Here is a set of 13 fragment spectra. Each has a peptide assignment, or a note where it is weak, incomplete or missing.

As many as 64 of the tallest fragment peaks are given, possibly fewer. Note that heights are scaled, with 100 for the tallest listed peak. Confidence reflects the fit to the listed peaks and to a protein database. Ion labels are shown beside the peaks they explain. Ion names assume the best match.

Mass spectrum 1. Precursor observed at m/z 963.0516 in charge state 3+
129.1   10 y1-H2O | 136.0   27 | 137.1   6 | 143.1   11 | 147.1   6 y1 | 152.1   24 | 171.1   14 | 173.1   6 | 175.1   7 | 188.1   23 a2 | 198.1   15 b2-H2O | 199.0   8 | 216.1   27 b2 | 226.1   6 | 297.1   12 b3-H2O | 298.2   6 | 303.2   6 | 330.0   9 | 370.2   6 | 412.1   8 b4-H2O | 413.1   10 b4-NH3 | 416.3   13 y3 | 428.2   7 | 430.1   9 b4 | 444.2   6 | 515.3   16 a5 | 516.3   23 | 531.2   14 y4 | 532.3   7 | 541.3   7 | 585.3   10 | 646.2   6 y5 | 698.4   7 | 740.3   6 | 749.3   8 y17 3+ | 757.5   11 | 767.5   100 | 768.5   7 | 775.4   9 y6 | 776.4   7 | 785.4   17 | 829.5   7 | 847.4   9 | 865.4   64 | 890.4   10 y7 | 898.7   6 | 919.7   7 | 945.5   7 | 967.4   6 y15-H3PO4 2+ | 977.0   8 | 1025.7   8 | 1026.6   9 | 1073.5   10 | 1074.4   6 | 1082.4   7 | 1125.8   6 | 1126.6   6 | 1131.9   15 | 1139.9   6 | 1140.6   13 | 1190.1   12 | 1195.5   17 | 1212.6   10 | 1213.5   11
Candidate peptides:
1) NTVDLVNTHHLHS[Phospho]S[Phospho]S[Phospho]DDEDDRLK | fair, 70%
2) NTVDLVNT[Phospho]HHLHS[Phospho]SS[Phospho]DDEDDRLK | speculative, 10%
3) NTVDLVNT[Phospho]HHLHS[Phospho]S[Phospho]SDDEDDRLK | speculative, 10%
4) NTVDLVNT[Phospho]HHLHSS[Phospho]S[Phospho]DDEDDRLK | speculative, 10%
The site of the modification is ambiguous.
Protein's organism: Mus musculus

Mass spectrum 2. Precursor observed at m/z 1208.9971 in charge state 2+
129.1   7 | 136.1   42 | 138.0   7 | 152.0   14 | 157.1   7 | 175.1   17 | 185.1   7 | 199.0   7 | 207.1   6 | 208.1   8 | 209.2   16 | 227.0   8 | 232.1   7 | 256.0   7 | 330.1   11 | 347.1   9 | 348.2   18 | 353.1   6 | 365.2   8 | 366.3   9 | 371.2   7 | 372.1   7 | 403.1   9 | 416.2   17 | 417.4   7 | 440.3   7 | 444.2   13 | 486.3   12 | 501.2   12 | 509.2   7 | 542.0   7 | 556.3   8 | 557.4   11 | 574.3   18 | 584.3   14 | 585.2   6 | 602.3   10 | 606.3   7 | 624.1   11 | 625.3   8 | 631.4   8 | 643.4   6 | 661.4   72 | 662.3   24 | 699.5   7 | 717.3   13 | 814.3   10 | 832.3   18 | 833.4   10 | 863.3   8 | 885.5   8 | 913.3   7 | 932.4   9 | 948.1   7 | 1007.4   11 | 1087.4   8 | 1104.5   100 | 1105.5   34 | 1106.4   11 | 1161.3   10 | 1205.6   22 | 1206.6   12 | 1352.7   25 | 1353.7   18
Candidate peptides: no reliable match

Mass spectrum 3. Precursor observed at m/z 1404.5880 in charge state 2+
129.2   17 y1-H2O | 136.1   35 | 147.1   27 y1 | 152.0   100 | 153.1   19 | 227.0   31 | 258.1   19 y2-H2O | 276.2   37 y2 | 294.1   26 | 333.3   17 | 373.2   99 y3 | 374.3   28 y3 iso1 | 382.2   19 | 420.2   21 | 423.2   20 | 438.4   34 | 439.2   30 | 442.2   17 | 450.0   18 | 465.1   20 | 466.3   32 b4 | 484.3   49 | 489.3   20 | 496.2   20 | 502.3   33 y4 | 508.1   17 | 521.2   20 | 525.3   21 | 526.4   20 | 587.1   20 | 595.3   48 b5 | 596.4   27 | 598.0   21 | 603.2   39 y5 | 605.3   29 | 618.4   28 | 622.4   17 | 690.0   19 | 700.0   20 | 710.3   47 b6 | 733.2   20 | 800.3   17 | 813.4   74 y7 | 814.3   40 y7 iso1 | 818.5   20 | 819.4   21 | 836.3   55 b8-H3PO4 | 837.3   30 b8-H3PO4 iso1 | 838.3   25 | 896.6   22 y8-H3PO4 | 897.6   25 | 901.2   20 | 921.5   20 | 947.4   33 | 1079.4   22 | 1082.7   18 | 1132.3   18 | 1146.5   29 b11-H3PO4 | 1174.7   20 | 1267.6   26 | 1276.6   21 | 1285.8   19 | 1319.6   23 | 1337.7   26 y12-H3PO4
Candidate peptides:
1) ITNHEDGS[Phospho]PVNEPNETT[Phospho]PLTEPEK | tentative, 50%
2) ITNHEDGSPVNEPNET[Phospho]T[Phospho]PLTEPEK | speculative, 35%
3) ITNHEDGS[Phospho]PVNEPNET[Phospho]TPLTEPEK | speculative, 10%
The site of the modification is ambiguous.
Protein's organism: Mus musculus

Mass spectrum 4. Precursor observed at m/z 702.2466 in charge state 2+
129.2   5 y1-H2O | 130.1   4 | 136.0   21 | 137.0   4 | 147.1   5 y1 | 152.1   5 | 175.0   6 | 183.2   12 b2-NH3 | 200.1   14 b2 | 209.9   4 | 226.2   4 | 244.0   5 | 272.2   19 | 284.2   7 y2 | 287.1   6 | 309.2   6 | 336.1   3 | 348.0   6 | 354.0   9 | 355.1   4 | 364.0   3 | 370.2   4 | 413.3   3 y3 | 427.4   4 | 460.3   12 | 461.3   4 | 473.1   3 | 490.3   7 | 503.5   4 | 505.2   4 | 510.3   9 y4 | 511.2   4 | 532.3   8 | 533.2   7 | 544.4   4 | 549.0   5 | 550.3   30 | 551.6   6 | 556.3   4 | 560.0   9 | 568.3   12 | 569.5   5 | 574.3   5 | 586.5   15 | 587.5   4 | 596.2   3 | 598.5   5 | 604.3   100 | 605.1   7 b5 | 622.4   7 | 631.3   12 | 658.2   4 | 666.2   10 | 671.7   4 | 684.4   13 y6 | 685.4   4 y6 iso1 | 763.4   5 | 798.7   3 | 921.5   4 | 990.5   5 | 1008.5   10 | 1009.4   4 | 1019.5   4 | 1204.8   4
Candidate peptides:
1) AQS[Phospho]GT[Phospho]DSSPEHK | speculative, 35%
2) AQSGT[Phospho]DSS[Phospho]PEHK | speculative, 35%
3) AQSGT[Phospho]DS[Phospho]SPEHK | speculative, 20%
The site of the modification is ambiguous.
Protein's organism: Mus musculus

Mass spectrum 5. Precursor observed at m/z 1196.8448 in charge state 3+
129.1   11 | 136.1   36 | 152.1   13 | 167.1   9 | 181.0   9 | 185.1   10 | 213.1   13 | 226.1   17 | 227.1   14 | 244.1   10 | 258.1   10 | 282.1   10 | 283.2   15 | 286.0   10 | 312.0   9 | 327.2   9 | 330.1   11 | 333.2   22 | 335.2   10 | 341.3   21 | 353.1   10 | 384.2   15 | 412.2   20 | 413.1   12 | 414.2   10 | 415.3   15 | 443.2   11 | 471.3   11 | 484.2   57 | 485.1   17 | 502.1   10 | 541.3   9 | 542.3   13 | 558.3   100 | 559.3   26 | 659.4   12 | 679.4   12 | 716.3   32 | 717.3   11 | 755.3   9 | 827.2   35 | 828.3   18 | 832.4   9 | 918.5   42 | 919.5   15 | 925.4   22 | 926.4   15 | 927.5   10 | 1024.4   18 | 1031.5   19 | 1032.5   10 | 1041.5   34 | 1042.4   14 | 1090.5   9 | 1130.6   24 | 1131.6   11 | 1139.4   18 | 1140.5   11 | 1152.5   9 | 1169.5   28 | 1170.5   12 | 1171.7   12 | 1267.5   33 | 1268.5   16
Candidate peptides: unknown

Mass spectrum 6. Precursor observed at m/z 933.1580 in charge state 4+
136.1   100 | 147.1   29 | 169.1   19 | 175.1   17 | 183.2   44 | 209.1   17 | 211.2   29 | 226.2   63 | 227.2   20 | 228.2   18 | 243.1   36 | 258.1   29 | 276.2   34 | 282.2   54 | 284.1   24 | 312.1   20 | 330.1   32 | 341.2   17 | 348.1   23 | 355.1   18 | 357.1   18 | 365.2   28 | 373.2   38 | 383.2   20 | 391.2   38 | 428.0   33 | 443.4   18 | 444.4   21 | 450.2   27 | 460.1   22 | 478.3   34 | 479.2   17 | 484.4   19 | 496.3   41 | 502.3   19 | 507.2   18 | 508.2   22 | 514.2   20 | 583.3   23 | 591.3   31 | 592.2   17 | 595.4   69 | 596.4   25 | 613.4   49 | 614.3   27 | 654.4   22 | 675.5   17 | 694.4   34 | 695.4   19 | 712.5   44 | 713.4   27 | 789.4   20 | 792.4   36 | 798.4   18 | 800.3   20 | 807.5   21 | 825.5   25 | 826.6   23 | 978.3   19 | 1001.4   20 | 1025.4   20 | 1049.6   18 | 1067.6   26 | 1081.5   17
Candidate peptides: no reliable match

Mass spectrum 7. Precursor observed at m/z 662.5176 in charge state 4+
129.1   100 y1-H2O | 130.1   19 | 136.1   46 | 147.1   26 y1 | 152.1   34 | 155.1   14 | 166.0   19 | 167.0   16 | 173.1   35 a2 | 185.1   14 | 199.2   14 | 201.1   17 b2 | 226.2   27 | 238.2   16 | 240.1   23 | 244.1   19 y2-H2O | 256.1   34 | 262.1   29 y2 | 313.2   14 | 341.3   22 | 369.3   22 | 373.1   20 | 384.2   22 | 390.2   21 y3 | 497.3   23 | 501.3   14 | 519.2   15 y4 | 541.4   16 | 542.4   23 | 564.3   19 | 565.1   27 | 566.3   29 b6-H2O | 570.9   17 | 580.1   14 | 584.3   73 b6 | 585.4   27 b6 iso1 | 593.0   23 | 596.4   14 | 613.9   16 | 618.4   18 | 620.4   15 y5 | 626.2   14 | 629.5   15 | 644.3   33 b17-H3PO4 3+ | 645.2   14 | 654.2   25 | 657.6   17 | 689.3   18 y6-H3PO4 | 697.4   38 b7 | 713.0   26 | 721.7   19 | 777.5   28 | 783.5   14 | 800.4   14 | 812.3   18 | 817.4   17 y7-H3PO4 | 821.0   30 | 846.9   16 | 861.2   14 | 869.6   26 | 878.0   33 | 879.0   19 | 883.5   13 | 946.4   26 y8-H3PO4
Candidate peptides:
1) AEKPSALNS[Phospho]EEETHEQS[Phospho]TEQDK | fair, 80%
2) AEKPSALNS[Phospho]EEETHEQST[Phospho]EQDK | speculative, 5%
The site of the modification is ambiguous.
Protein's organism: Mus musculus

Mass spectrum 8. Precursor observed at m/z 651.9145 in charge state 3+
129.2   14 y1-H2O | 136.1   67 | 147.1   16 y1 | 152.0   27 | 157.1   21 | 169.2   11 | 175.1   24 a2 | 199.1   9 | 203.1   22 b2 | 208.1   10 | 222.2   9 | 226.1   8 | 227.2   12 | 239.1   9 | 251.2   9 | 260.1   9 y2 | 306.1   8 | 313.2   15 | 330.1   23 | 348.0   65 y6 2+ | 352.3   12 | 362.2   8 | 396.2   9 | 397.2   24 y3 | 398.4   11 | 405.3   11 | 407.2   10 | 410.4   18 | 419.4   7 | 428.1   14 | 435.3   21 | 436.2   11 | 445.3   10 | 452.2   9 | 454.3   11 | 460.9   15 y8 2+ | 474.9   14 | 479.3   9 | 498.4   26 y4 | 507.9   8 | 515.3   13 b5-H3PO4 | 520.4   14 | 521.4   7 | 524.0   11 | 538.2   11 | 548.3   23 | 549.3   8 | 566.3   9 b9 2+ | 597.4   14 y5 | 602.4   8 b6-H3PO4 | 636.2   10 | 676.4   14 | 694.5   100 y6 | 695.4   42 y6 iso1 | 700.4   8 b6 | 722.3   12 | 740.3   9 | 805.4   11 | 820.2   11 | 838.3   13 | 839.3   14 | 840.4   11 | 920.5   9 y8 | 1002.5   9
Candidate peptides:
1) SDDS[Phospho]KSS[Phospho]S[Phospho]PEPVTHLK | tentative, 40%
2) SDDSKS[Phospho]S[Phospho]S[Phospho]PEPVTHLK | speculative, 35%
3) SDDS[Phospho]KS[Phospho]SS[Phospho]PEPVTHLK | speculative, 15%
4) another sequence or form | speculative, 10%
The site of the modification is ambiguous.
Protein's organism: Mus musculus

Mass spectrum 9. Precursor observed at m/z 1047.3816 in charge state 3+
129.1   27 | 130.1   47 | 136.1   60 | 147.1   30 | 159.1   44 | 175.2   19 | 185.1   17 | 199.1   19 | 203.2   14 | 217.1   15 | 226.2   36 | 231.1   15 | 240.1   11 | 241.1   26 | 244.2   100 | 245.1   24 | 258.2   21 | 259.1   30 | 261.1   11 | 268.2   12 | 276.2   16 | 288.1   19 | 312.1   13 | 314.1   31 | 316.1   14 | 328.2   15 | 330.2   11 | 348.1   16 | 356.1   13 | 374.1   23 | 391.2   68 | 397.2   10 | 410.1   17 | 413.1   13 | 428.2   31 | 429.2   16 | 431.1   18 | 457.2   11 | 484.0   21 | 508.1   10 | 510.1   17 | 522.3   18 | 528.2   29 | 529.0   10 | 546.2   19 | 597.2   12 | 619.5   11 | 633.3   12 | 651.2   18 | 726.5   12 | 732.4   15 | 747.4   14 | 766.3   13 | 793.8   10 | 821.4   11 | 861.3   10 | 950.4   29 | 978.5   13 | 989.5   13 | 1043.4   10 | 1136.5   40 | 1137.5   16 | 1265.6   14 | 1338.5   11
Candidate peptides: unknown

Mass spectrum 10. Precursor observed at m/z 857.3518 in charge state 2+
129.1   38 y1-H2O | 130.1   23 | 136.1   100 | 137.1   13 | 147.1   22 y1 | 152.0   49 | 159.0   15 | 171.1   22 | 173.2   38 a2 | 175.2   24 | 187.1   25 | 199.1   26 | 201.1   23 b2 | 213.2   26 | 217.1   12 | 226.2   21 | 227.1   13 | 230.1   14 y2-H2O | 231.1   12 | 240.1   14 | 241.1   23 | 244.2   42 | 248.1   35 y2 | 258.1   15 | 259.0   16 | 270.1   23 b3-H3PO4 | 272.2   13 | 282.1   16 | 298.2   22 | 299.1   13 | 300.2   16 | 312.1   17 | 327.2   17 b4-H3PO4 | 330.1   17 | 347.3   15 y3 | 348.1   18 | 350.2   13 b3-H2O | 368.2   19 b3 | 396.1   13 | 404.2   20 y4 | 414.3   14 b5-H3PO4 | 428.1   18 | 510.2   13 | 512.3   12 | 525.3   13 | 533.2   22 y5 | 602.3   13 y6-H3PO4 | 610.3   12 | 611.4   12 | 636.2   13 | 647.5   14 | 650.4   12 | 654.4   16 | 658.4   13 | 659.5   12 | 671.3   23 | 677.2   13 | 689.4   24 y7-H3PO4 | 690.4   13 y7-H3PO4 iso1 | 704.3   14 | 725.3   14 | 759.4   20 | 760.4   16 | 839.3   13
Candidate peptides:
1) SLS[Phospho]GSTNTVSS[Phospho]EGVTK | speculative, 25%
2) SLS[Phospho]GSTNTVS[Phospho]SEGVTK | speculative, 15%
3) SLSGS[Phospho]TNTVSS[Phospho]EGVTK | speculative, 5%
4) S[Phospho]LSGSTNTVSS[Phospho]EGVTK | speculative, 5%
5) another sequence or form | tentative, 50%
The site of the modification is ambiguous.

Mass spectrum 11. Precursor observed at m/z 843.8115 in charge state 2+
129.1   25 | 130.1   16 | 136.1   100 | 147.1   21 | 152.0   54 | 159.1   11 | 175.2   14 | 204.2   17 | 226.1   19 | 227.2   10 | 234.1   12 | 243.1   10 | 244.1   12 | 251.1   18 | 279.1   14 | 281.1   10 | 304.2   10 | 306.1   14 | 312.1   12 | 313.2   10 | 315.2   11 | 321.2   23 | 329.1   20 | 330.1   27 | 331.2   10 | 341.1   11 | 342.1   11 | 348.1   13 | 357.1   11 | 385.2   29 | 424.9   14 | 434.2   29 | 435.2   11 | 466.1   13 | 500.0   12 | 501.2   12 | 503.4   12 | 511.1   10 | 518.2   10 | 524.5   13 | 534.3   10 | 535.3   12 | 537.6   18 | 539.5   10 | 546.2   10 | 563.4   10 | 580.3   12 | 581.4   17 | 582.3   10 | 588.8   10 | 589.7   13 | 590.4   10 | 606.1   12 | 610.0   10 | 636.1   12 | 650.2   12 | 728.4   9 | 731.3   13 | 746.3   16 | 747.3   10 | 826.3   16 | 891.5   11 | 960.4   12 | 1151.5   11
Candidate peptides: none found

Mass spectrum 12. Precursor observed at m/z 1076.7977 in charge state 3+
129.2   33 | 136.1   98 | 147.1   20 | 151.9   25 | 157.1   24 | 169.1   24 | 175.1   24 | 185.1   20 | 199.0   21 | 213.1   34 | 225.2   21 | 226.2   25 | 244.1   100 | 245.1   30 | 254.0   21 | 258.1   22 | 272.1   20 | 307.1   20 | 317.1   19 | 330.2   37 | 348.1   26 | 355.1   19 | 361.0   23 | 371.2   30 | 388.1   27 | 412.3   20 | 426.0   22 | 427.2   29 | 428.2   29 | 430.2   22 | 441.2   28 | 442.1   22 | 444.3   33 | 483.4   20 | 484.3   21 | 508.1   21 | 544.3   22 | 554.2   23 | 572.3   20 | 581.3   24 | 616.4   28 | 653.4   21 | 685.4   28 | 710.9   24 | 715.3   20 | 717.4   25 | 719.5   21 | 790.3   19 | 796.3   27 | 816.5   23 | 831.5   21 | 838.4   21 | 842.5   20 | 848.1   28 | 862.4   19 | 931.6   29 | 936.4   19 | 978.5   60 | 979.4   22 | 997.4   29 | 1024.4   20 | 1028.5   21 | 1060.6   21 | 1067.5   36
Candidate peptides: not identified

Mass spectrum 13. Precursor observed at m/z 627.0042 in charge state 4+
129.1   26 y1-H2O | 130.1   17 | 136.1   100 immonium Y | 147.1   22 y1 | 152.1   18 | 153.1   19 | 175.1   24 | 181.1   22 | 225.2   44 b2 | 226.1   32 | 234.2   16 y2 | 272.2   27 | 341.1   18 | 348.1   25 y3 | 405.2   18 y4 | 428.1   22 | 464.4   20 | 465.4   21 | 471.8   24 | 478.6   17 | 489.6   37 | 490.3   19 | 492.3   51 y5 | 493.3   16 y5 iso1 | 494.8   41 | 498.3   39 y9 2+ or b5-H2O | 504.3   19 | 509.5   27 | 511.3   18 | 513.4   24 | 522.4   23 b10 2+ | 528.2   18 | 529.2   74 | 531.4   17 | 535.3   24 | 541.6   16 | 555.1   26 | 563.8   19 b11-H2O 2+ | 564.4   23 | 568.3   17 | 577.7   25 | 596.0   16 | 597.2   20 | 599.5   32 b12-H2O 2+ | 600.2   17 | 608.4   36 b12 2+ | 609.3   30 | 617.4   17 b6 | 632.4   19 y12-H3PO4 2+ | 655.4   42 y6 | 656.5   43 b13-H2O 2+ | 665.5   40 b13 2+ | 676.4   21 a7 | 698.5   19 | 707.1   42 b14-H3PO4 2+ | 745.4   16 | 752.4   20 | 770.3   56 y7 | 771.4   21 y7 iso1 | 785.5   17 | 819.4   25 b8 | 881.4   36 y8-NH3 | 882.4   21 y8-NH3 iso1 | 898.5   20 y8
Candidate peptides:
1) HSGFSTSDHSTANT[Phospho]PQDYSGNSK | fair, 75%
2) HSGFSTSDHS[Phospho]TANTPQDYSGNSK | speculative, 10%
3) HSGFSTSDHST[Phospho]ANTPQDYSGNSK | speculative, 10%
The site of the modification is ambiguous.
Protein's organism: Mus musculus

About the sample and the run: Sample organism: Mus musculus. Mass spectrometer used: Orbitrap Fusion Lumos. MS2 resolution: low (0.5 m/z tolerance).